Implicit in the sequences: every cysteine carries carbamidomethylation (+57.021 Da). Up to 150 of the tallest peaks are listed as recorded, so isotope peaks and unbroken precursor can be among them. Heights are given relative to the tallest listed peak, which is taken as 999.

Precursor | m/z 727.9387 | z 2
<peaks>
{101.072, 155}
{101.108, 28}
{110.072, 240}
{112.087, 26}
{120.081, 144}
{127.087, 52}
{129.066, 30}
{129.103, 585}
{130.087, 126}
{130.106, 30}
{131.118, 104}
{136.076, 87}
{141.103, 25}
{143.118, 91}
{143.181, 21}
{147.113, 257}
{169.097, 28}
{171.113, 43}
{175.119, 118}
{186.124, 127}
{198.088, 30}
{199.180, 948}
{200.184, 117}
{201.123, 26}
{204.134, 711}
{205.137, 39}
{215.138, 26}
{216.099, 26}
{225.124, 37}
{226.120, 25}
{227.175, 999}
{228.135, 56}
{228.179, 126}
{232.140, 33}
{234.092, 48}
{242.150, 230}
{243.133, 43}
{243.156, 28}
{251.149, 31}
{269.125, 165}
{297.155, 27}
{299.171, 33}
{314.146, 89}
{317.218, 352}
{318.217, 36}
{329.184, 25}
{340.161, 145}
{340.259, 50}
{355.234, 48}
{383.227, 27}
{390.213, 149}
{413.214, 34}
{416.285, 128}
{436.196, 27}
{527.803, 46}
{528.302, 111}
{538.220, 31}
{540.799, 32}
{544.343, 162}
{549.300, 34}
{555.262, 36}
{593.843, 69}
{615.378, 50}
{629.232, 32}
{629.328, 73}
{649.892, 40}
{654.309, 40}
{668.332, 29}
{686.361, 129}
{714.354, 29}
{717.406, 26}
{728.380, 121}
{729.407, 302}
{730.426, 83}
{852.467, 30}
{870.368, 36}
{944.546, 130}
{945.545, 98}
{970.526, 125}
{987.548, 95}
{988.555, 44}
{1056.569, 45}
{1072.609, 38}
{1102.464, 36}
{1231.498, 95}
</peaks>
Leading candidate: [Carbamyl]-ILLQSKNAGAVIGK (95%)
Elemental formula: C64H115N19O19
Theoretical neutral mass: 1453.8617 Da
Matched intensity: 35%
Species: Homo sapiens
Observed mass: 1453.863 Da
Fragment annotation: y1 at 147.113, y2 at 204.134, y3 at 317.218, y4 at 416.285, y6 at 544.343, y7 at 615.378, y10 at 944.546, y11 at 1072.609, y13^2 at 649.892, y1-NH3 at 130.087, y2-H2O at 186.124, y11-H2O^2 at 527.803, a1 at 129.103, GAV internal at 228.135, AGAV internal at 299.171, NAGA internal at 314.146, LQS internal at 329.184, LLQ internal at 355.234, immonium Q at 101.072, immonium K at 101.108, a1 13C at 130.106, y2 13C at 205.137, y10 13C at 945.545

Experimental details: Sample species: Homo sapiens. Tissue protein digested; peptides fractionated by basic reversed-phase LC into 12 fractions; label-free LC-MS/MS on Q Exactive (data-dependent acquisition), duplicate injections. Sample conditions: material: lung tissue; clinical group: adjacent non-tumor lung; method: label-free LC-MS/MS, Q Exactive, basic reversed-phase fractionation; fraction: bRPLC fraction 06. The digesting enzyme was trypsin. Fragmentation by HCD.